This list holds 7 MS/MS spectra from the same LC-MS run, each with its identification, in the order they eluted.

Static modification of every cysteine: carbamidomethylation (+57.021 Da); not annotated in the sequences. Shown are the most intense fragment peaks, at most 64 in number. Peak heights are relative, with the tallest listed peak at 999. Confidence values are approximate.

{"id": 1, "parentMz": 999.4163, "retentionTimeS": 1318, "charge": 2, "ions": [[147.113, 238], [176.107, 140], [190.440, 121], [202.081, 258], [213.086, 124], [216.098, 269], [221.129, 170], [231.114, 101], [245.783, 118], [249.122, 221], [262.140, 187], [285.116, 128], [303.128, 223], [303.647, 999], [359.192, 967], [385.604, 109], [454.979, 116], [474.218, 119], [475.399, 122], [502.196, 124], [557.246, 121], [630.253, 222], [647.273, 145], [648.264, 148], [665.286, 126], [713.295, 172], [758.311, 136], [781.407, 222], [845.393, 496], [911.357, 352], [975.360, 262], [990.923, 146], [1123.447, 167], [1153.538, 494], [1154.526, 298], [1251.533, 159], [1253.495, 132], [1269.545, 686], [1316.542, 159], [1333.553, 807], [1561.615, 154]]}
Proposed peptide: FTNSNTPNSYNHM[Oxidation]DPDK (confidence 90%)
Assigned peaks:
147.113  y1 +K
262.140  y2 +D
359.192  y3 +P
474.218  y4 +D
758.311  y6 +HM[Oxidation]
1333.553  y11
249.122  b2 +FT
665.286  b6
1269.545  y11-CH4SO
231.114  b2-H2O
647.273  b6-H2O
648.264  b6-NH3
221.129  a2
285.116  int TNS-H2O
303.128  int TNS
713.295  int PNSYNH

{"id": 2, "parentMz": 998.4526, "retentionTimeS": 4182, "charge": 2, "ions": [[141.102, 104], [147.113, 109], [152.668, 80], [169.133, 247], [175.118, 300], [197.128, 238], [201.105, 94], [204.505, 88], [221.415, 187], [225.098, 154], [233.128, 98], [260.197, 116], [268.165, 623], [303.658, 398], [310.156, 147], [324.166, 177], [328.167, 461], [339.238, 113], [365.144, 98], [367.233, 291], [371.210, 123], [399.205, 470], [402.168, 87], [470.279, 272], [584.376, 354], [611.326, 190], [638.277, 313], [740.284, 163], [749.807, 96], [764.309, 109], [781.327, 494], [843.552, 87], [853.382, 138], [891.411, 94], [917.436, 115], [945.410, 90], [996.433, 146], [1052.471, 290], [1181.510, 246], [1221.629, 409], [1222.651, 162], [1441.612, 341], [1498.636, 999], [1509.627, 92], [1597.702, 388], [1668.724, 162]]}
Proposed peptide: MPVAVGPYGQSQPSCFDR (confidence 90%)
Assigned peaks:
175.118  y1 +R
781.327  y6
1441.612  y12
1498.636  y13 +G
1597.702  y14 +V
1668.724  y15 +A
328.167  b3 +MPV
399.205  b4 +A
310.156  b3-H2O
201.105  a2
371.210  a4
169.133  int PV-CO
197.128  int PV
268.165  int PVA
367.233  int PVAV

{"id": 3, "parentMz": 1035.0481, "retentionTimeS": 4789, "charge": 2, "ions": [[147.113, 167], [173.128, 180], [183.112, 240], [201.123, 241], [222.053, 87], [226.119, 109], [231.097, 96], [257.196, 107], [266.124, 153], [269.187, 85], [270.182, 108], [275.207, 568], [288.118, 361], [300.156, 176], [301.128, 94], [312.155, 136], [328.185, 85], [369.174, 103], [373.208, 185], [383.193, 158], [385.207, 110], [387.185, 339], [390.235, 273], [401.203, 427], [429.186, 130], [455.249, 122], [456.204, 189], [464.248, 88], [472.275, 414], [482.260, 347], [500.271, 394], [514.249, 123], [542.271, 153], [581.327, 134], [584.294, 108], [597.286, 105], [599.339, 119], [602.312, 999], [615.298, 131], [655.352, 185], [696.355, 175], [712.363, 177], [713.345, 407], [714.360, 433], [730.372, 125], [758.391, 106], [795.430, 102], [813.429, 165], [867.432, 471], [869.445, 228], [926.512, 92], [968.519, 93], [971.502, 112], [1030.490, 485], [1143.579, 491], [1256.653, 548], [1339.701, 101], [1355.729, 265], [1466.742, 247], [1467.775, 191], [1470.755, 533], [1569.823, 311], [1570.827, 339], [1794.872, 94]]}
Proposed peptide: VTEGLVDVILYHQPDDKK (confidence 99%)
Assigned peaks:
147.113  y1 +K
275.207  y2 +K
390.235  y3 +D
602.312  y5 +PD
730.372  y6 +Q
867.432  y7 +H
1030.490  y8 +Y
1143.579  y9 +L
1256.653  y10 +I
1355.729  y11 +V
1470.755  y12 +D
1569.823  y13 +V
201.123  b2 +VT
387.185  b4 +EG
500.271  b5 +L
599.339  b6 +V
714.360  b7 +D
813.429  b8 +V
926.512  b9 +I
1467.775  b13
1794.872  b16 +PDD
257.196  y2-H2O
373.208  y3-NH3
584.294  y5-H2O
712.363  y6-H2O
713.345  y6-NH3
183.112  b2-H2O
312.155  b3-H2O
369.174  b4-H2O
482.260  b5-H2O
581.327  b6-H2O
696.355  b7-H2O
795.430  b8-H2O
173.128  a2
472.275  a5
226.119  int QP
231.097  int TE
266.124  int HQ
270.182  int GLV
288.118  int TEG
300.156  int EGL
301.128  int YH
328.185  int LVD
385.207  int GLVD
401.203  int TEGL
429.186  int YHQ
542.271  int LYHQ
1570.827  y13 iso1

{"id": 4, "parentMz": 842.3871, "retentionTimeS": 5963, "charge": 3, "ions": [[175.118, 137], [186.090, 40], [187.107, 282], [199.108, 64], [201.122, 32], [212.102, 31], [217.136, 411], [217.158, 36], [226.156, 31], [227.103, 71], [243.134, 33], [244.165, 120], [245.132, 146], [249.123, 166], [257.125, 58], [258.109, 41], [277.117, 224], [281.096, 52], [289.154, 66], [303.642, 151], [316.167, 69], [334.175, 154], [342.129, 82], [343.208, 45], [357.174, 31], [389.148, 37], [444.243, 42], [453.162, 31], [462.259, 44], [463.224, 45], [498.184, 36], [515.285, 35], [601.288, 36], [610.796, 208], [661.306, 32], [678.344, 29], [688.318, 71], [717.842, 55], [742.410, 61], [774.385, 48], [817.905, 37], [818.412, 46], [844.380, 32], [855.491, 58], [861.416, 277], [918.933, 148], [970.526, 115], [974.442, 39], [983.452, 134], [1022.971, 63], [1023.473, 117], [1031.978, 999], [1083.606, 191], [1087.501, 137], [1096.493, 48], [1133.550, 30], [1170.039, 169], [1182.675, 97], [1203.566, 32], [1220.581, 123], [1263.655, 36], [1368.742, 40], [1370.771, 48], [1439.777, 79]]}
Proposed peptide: SVFEPEDSSIVDNELWSEMRR (confidence 99%)
Assigned peaks:
175.118  y1 +R
462.259  y3 +MR
678.344  y5 +SE
1220.581  y9
610.796  y9++
717.842  y11++ +VD
774.385  y12++ +I
817.905  y13++ +S
861.416  y14++ +S
918.933  y15++ +D
983.452  y16++ +E
1031.978  y17++ +P
1096.493  y18++ +E
1170.039  y19++ +F
187.107  b2 +SV
334.175  b3 +F
463.224  b4 +E
661.306  y5-NH3
1203.566  y9-NH3
974.442  y16-H2O++
1022.971  y17-H2O++
1023.473  y17-NH3++
1087.501  y18-H2O++
316.167  b3-H2O
199.108  int EP-CO
201.122  int SI
227.103  int EP
243.134  int EL
249.123  int FE-CO
277.117  int FE
342.129  int PED
357.174  int NEL
818.412  y13++ iso1

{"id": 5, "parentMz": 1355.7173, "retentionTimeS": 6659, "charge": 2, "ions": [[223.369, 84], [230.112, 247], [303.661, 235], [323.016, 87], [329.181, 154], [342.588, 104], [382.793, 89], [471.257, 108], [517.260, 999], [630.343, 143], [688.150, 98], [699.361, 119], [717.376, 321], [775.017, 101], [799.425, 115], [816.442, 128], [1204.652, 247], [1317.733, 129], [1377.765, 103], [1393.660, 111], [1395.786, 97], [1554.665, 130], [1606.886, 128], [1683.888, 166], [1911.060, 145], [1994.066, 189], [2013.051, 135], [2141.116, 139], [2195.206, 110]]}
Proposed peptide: TQVAAVETGGITQHIGAFLVSLPSGEK (confidence 99%)
Assigned peaks:
517.260  y5
630.343  y6 +L
717.376  y7 +S
816.442  y8 +V
1204.652  y12
1317.733  y13 +I
1683.888  y16 +TQH
2141.116  y21
230.112  b2 +TQ
329.181  b3 +V
471.257  b5 +AA
699.361  b7 +VE
1994.066  b20
799.425  y8-NH3

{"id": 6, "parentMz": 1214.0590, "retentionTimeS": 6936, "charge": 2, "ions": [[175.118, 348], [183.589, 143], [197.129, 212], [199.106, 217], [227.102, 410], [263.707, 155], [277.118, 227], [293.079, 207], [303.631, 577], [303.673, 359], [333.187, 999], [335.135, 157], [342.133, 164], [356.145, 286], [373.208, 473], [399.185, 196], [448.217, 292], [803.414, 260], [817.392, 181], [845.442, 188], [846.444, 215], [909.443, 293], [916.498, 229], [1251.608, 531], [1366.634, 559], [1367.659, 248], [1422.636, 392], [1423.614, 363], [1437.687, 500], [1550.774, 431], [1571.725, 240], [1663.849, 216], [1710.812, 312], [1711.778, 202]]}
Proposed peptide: ETSVNWCLADGYDLEILDGTR (confidence 99%)
Assigned peaks:
175.118  y1 +R
333.187  y3 +GT
448.217  y4 +D
803.414  y7 +EIL
916.498  y8 +L
1251.608  y11 +GYD
1366.634  y12 +D
1437.687  y13 +A
1550.774  y14 +L
1710.812  y15 +C
399.185  b4-H2O

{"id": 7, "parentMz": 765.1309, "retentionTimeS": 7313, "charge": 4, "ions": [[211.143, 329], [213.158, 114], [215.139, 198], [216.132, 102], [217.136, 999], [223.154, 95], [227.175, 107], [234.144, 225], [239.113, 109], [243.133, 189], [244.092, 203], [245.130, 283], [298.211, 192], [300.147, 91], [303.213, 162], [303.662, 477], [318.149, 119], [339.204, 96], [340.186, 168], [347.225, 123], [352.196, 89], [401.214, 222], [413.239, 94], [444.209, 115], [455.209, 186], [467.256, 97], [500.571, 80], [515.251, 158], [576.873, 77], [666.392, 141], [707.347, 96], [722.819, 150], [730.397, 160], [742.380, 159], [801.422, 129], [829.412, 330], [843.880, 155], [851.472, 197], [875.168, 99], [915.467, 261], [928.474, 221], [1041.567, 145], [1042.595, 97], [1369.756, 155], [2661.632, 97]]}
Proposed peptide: IMPLEDM[Oxidation]NEFTTHILEVINAHM[Oxidation]VLSK (confidence 85%)
Assigned peaks:
234.144  y2 +SK
347.225  y3 +L
730.397  y6 +HM[Oxidation]V
801.422  y7 +A
401.214  y7++
915.467  y8 +N
1369.756  y12
245.130  b2 +IM
216.132  y2-H2O
215.139  y4-NH3++
666.392  y6-CH4SO
851.472  y8-CH4SO
217.136  a2
340.186  int PLE
352.196  int THI
455.209  int PLED

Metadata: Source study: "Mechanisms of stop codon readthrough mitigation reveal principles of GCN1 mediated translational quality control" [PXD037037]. Organisms in this study: Caenorhabditis elegans and Homo sapiens. Proteins were proteolysed with trypsin. The fragmentation method was HCD, and the measurements were made on Q Exactive HF.